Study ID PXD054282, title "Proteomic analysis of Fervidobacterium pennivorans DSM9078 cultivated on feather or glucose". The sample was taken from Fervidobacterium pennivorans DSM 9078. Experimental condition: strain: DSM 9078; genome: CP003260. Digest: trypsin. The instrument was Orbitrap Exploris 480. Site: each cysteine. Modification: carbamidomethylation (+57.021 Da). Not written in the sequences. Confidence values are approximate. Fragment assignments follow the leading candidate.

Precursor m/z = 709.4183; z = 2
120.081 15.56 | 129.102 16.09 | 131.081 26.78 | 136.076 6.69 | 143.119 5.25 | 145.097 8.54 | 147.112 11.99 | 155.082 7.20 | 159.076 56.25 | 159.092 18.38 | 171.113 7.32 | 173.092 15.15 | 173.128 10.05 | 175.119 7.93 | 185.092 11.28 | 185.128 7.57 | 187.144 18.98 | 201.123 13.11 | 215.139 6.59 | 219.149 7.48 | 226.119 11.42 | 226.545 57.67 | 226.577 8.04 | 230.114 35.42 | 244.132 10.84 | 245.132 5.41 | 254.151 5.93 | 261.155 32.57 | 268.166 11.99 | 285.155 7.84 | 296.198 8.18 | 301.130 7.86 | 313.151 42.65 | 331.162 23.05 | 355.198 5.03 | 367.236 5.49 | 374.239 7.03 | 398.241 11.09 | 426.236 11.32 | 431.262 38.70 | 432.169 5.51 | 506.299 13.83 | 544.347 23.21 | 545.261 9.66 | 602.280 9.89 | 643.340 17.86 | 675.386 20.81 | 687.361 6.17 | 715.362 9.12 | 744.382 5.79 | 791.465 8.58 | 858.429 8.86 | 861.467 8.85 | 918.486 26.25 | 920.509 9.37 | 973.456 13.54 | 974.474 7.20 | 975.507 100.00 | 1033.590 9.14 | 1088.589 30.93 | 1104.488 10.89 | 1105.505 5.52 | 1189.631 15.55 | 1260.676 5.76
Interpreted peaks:
* 129.102 = y1-H2O
* 506.299 = y4
* 147.112 = y1
* 268.166 = b3-H2O
* 920.509 = y8
* 1033.590 = y9
* 791.465 = y7
* 185.128 = b2
* 136.076 = imm(Y)
* 367.236 = b4-H2O
First choice: IATVLELTAPYVK
Match probability: 0.90
Modifications: none
Chemical formula: C67H112N14O19
Theoretical neutral mass: 1416.8228 Da
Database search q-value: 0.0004
Source protein: Ribosomal RNA small subunit methyltransferase G (rsmG, H9UF05)
Protein positions: 129-141
Measured neutral mass: 1416.822 Da
Order taken from the database: I1-A2, T3-V4, L7-A9, P10-V12
Likely co-fragmented peptide: SAATLGGWMLGINK/2 at m/z 709.88, with b2 159.076, b3 230.114, y2 261.155, b4 331.162, y3 374.239, y4 431.262, y5 544.347, y6 675.386, y7 861.467, y8 918.486, y9 975.507, y10 1088.589, y11 1189.631, y12 1260.676